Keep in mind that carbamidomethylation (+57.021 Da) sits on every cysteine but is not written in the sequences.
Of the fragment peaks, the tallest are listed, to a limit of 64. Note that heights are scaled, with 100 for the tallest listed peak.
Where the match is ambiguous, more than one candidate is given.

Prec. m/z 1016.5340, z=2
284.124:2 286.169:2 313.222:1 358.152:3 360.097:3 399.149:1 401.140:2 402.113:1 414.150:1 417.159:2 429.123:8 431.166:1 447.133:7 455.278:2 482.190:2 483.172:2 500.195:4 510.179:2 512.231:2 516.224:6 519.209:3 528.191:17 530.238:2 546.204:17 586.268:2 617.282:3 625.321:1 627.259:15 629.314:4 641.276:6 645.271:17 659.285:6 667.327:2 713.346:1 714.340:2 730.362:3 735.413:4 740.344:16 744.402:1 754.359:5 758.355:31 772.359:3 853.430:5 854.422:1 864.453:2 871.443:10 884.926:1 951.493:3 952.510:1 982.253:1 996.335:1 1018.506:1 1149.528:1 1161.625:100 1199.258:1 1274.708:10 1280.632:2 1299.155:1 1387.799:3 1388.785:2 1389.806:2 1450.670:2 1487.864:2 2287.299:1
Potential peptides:
#1 EDDSVVLIPLSEVFQVSR 99%
PTMs: none
Molecular formula: C90H146N22O31
Monoisotopic mass: 2031.0524 Da
Mass error: +0.5 ppm
Share of listed intensity explained: 73%
Source protein: Ecto-ADP-ribosyltransferase 3 (Art3, Q8R2G4)
Position in protein: 217-234
Observed mass: 2031.053 Da
Fragment assignments: 735.413 (y6), 864.453 (y7), 951.493 (y8), 1161.625 (y10), 1274.708 (y11), 1387.799 (y12), 360.097 (b3), 447.133 (b4), 546.204 (b5), 645.271 (b6), 758.355 (b7), 871.443 (b8), 429.123 (b4-H2O), 528.191 (b5-H2O), 627.259 (b6-H2O), 740.344 (b7-H2O), 853.430 (b8-H2O), 730.362 (a7), 417.159 (int. DDSV)

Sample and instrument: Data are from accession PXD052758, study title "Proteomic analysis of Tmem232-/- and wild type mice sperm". Species sampled: Mus musculus. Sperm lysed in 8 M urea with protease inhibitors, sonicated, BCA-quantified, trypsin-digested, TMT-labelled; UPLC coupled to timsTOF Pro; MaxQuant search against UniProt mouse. Sample details: material: sperm from caudal epididymis; time: 8 weeks old; multiplexed genotypes: Tmem232 knockout and wild type. Proteolysis: trypsin. Measurements were performed with timsTOF Pro as the instrument. Where isotope peaks gave a fragment's charge, it was converted to its singly charged m/z.